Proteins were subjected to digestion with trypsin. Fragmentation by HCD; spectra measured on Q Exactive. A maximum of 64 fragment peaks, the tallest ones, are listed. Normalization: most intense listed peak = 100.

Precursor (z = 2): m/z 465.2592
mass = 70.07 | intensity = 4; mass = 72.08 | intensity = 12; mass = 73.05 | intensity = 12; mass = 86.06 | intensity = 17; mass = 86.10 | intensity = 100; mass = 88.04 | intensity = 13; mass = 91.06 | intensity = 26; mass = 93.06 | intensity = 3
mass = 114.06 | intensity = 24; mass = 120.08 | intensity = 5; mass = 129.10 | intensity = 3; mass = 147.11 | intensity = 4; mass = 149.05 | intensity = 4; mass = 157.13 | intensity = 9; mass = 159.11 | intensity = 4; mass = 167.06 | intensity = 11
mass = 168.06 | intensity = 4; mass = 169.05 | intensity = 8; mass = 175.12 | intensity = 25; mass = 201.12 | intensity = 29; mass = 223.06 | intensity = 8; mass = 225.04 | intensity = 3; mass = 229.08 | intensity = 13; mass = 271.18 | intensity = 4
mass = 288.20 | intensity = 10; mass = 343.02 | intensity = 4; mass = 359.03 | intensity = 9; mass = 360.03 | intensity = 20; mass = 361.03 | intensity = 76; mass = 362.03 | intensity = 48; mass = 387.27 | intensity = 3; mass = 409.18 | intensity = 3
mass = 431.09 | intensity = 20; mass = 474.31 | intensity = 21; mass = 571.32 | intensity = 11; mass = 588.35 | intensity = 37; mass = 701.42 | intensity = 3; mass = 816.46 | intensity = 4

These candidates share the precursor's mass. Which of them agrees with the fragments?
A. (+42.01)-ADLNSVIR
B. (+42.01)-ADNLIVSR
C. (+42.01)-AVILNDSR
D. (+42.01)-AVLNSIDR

(+42.01)-ADLNSVIR, choice A. For the b and y ions, the match counts are 9 for A, 6 for B, 3 for C and 3 for D.

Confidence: almost certain, 99%
Marked peaks: immonium V 72.08; a1 86.06; immonium L/I 86.10; immonium D 88.04; b1 114.06; y1 175.12; b2 229.08; y2-17 271.18; y2 288.20; y3 387.27; y4 474.31; y5-17 571.32; y5 588.35; y6 701.42; y7 816.46